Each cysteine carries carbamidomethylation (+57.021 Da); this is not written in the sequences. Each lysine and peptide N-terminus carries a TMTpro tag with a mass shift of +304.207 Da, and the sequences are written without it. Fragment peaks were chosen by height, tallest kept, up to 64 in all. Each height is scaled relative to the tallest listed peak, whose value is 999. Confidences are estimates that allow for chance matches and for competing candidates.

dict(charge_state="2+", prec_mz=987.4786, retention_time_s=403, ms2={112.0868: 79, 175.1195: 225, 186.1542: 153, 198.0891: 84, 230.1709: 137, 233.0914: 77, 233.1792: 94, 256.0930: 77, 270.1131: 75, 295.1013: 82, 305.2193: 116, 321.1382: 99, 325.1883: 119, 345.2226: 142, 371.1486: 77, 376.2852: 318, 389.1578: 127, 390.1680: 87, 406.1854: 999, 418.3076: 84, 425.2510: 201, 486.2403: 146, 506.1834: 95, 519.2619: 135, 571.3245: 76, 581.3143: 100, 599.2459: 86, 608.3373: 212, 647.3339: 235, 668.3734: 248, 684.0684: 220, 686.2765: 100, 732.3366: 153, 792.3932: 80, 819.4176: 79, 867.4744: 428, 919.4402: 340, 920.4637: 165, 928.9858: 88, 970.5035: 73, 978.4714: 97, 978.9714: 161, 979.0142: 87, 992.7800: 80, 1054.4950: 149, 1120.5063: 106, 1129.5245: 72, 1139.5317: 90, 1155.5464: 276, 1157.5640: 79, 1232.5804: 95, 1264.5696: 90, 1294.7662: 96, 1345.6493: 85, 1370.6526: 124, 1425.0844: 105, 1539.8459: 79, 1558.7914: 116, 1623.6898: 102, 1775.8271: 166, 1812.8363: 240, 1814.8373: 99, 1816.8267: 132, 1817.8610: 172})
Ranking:
- GVNEDTYSGILDCAR | probable
Molecular formula: C76[13C]7H133N21[15N]2O30S
Calculated mass: 1972.9485 Da
Error: -3.0 ppm
Matched intensity: 25%
Bonds covered: 4 of 14
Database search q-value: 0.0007
Protein's organism: Homo sapiens
Marked peaks: 175.1195 y1+, 406.1854 y3+, 1054.4950 y9+, 1155.5464 y10+, 819.4176 b5+, 920.4637 b6+, 389.1578 y3-NH3+, 978.4714 precursor-H2O++, 978.9714 precursor-NH3++, 112.0868 imm. R-NH3

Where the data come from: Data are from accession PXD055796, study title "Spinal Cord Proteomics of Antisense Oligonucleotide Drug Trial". The sample material stems from Homo sapiens. Conditions of this sample: run type: fraction series; material: spinal cord tissue; extract: high-pH reversed-phase peptide fraction; fraction: 54. Digestion of the proteins employed trypsin. Mass spectrometer Orbitrap Astral, fragmentation HCD.